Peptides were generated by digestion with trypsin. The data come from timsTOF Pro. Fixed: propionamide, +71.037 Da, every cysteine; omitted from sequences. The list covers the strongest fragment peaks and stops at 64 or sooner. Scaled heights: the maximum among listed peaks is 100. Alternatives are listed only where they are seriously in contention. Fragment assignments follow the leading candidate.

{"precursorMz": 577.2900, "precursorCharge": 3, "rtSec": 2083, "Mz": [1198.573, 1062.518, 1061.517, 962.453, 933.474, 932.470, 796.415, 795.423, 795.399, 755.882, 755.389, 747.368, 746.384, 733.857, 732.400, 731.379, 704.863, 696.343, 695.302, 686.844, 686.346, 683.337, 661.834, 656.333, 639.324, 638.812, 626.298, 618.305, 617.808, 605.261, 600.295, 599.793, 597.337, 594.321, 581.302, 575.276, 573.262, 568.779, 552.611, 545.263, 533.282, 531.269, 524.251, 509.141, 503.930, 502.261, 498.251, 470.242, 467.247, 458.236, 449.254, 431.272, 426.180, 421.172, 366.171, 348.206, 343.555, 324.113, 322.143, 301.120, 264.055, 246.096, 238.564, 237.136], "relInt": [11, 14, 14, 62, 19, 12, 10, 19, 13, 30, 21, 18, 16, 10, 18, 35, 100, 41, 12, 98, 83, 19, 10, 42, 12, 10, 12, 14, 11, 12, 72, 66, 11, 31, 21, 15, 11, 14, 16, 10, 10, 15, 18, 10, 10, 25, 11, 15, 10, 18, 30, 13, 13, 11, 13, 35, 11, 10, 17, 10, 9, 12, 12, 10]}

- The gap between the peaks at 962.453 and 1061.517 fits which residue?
  That is a gap of 99.064, so it matches valine (V) (residue mass 99.068).

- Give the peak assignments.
  - 594.32: y5
- 731.38: y6 +H
- 962.45: y8 +GC
- 1061.52: y9 +V
- 531.27: y9++
- 1198.57: y10 +H
- 599.79: y10++
- 656.33: y11++ +L
- 704.86: y12++ +P
- 470.24: y12+++
- 755.39: y13++ +T
- 503.93: y13+++
- 322.14: b3 +GYT
- 568.78: b10++
- 696.34: y12-NH3++
- 746.38: y13-H2O++
- 348.21: int(PLH)
- 449.25: int(TPLH)
- 600.30: y10++ 13C
- 1062.52: y9 13C

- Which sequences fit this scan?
  GYTPLHVGCHYGNIK 99%